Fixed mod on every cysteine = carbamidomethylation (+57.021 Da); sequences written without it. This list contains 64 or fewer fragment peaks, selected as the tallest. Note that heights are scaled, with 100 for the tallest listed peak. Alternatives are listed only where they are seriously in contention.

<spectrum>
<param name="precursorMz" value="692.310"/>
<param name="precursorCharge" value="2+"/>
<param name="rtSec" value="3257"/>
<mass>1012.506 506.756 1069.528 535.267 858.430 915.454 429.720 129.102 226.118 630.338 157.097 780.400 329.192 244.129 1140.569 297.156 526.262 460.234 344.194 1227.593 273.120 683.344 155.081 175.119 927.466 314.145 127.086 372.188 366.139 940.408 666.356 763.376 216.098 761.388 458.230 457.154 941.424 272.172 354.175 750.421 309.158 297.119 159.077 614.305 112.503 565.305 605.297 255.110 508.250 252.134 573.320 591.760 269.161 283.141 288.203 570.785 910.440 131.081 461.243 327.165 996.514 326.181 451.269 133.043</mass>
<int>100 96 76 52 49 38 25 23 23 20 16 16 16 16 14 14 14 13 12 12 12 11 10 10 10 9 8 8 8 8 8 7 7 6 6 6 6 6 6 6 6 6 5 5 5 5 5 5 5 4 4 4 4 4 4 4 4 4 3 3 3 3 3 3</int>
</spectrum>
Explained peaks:
175.119,y1 +R
288.203,y2 +L
451.269,y3 +Y
565.305,y4 +N
666.356,y5 +T
780.400,y6 +N
927.466,y7 +F
297.119,b3 +[-17.0265]-QAN
457.154,b4 +C
763.376,y6-NH3
910.440,y7-NH3
155.081,a2
133.043,imm(C(cam))
Sequence: [-17.0265]-QANCFNTNYLR (90%)
Monoisotopic mass: 1382.6037 Da | Intensity explained: 10% | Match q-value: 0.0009 | Protein match: Extracellular matrix protein 1 (Ecm1, Q62894) | Protein positions: 517-527 | Species: Rattus norvegicus | Observed mass: 1382.605 Da
Another precursor seems to contribute: GVSAGPGPMGLMGPR (2+, m/z 692.35): b2 157.097, b3 244.129, y2 272.172, y3 329.192, b5 372.188, y4 460.234, b7 526.262, y5 573.320, y6 630.338, y8 858.430, y9 915.454, y10 1012.506, y11 1069.528, y12 1140.569, y13 1227.593

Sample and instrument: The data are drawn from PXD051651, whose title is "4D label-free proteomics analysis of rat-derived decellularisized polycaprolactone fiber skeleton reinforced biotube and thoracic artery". The sample was taken from Rattus norvegicus. The study profiles the proteins in two decellularized rat-derived scaffolds to judge their capacity to induce vascular regeneration as vascular grafts. It compares a decellularized polycaprolactone fiber skeleton reinforced biotube with decellularized thoracic artery using label-free proteomics. Recorded for this sample: material: decellularized polycaprolactone fiber reinforced biotube. The protein sample was treated with trypsin for digestion. The mass spectrometer used was Orbitrap Fusion, with HCD as the fragmentation method.